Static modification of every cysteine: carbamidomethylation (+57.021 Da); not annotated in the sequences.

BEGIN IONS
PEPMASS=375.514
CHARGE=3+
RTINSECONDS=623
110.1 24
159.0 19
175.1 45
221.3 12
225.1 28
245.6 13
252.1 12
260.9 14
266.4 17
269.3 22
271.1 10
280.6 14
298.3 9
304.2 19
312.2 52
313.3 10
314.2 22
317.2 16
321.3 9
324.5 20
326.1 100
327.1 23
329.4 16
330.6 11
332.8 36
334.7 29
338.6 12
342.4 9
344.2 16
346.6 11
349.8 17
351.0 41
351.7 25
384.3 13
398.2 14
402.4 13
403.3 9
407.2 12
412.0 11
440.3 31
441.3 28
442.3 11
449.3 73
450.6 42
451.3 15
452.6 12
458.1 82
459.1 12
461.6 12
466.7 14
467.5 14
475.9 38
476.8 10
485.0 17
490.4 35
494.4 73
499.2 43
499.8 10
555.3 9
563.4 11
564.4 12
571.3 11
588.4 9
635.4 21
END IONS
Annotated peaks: imm H = 110.1, imm W = 159.0, y1 = 175.1, b2 = 225.1, y2 = 312.2, b3-H2O = 344.2, b6 2+ = 407.2, y3 = 449.3, y6 2+ = 450.6, b7 2+ = 475.9, b4 = 490.4, y7 2+ = 494.4, y4 = 635.4
Assignment: HSHQWHHR [99%]
Mods: none
Molecular formula: C49H65N21O11
Calculated monoisotopic mass: 1123.5172 Da
Explained intensity: 33%
Cleavages seen: 6 of 7
Taxon: Mus musculus
Neutral mass: 1123.520 Da

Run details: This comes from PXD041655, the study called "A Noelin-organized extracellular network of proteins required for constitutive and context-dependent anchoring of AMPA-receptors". Species listed for the study: Mus musculus and Rattus norvegicus. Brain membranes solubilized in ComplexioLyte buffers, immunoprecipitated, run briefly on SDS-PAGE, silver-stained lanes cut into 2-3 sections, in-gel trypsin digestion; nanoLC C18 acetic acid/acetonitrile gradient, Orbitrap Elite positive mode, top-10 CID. The sample: method: Orbitrap Elite, nanoLC-MS/MS, CID top-10, positive; genotype: Noelin-1 knockout; treatment: affinity purification with anti-Noelin-1 antibody (commercial). The proteins had been digested by trypsin. Precursor fragmentation: CID. Fragments were measured at unit resolution, so match them within 0.5 m/z.